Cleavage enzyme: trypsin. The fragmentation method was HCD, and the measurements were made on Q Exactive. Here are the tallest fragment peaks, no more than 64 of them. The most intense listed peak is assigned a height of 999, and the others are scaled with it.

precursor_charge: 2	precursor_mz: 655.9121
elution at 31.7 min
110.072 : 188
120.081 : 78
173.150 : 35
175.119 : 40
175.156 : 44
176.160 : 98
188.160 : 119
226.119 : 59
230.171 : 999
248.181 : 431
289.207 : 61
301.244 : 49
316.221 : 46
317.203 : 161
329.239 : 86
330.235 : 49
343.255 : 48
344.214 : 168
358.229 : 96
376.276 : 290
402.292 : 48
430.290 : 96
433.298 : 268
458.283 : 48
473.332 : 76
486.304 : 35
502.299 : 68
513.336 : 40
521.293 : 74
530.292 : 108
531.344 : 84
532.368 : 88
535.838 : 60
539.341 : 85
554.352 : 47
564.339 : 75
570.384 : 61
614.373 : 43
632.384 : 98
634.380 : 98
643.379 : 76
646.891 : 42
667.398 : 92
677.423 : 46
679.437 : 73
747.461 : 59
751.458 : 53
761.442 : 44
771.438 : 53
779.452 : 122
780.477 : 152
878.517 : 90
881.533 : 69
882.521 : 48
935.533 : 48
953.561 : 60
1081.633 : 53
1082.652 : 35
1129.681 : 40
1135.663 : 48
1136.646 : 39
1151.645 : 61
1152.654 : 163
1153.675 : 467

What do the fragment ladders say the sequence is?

The precursor at m/z 655.9121, charge 2+, has a neutral mass of 1309.810 Da.

Series: y; read from: C-terminus; start: water plus a proton (19.018):
y1 376.276: +357.258 = K(+229.16)
y2 433.298: +57.022 = G
y3 532.368: +99.070 = V
y4 679.437: +147.069 = F
y5 780.477: +101.040 = T
y6 881.533: +101.056 = T
Remainder from the last y ion to MH+: 429.28 = a gap that fits L/I + S, or T + V, after taking off the terminal +229.16 (order open)

Beginning at a proton (1.007), read the b ions from the N-terminus:
b1 317.203: +316.196 = S with the terminal +229.16
b2 430.290: +113.087 = L/I
b4 632.384: +202.094 = a gap that fits A + M, or T + T (order open)
b5 779.452: +147.068 = F
b6 878.517: +99.065 = V
b7 935.533: +57.016 = G
End of the b ladder to MH+ - H2O: 357.27 = K(+229.16)

Sequence matched: (tmt)-SLTTFVGK(tmt) (theoretical mass 1309.801 Da). The steps do not tell L from I, so the letters chosen there are not shown by the ladders.

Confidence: almost certain
Fragment matches:
* 120.081 = imm(F)
* 230.171 = tag ion
* 289.207 = a1
* 317.203 = b1
* 376.276 = y1
* 402.292 = a2
* 430.290 = b2
* 433.298 = y2
* 532.368 = y3
* 614.373 = b4-H2O
* 632.384 = b4
* 679.437 = y4
* 751.458 = a5
* 761.442 = b5-H2O
* 779.452 = b5
* 780.477 = y5
* 878.517 = b6
* 881.533 = y6
* 935.533 = b7